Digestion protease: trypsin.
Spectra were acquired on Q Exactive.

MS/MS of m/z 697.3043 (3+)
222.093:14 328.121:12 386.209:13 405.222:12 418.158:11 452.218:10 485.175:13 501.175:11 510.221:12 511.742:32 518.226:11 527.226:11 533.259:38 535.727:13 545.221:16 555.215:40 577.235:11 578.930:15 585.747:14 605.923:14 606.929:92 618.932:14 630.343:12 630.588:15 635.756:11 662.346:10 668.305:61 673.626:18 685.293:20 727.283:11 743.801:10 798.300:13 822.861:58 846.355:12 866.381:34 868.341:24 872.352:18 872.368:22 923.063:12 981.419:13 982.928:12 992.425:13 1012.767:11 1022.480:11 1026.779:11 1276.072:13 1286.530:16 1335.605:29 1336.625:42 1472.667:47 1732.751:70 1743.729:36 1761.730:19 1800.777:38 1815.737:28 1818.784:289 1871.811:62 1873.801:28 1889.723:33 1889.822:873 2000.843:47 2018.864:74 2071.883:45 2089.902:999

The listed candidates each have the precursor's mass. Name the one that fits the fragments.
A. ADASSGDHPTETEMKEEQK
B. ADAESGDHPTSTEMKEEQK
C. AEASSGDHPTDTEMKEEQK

It is C, AEASSGDHPTDTEMKEEQK. Matched ions (b and y): 5 for A, 5 for B and 12 for C.

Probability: 99%
Ions assigned:
y4	533.259
y8	1022.480
y8++	511.742
y11	1335.605
y11++	668.305
y12	1472.667
y14++	822.861
y15++	866.381
y16	1818.784
y16+++	606.929
y17	1889.822
y18	2018.864
y18+++	673.626
b17	1815.737
y3-H2O	386.209
y7-H2O++	452.218
y16-H2O	1800.777
y17-H2O	1871.811
y18-H2O	2000.843
parent	2089.902
int(EMKE)	518.226